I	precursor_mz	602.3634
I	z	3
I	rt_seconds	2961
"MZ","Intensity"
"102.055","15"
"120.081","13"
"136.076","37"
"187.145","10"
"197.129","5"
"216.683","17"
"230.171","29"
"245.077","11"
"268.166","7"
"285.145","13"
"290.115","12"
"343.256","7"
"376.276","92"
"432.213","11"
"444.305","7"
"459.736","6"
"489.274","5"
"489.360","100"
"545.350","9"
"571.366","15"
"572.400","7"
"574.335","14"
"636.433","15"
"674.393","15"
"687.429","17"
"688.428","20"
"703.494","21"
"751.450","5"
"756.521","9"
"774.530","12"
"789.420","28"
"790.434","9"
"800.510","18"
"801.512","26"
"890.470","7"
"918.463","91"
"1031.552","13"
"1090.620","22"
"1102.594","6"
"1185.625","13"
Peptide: [+229.1629]-TLTEDEIATILK[+229.1629] - 98%
Theoretical neutral mass: 1804.0599 Da | Mass error: +4.7 ppm | Cleavages seen: 9 of 11 | Protein: Serine/threonine-protein kinase 3 (Stk3, O54748) | Organism: Rattus norvegicus | Stretches of unproven order: T1-L2, T9-I10
Peak labels: 102.06 is E immonium, 230.17 is intact tag, 245.08 is internal ED, 376.28 is y1, 444.31 is b2, 489.36 is y2, 545.35 is b3, 674.39 is b4, 703.49 is y4, 756.52 is y5-H2O, 774.53 is y5, 789.42 is b5, 890.47 is a6, 918.46 is b6, 1031.55 is b7, 1102.59 is b8, 1185.63 is b9-H2O

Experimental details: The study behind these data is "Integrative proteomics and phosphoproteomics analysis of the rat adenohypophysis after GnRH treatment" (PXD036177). Biological source: Rattus norvegicus. Conditions of this sample: material: adenohypophysis; multiplexed conditions: negative control and GnRH (gonadorelin) treated. The digestion used trypsin. How were the spectra acquired? On Q Exactive HF, using HCD.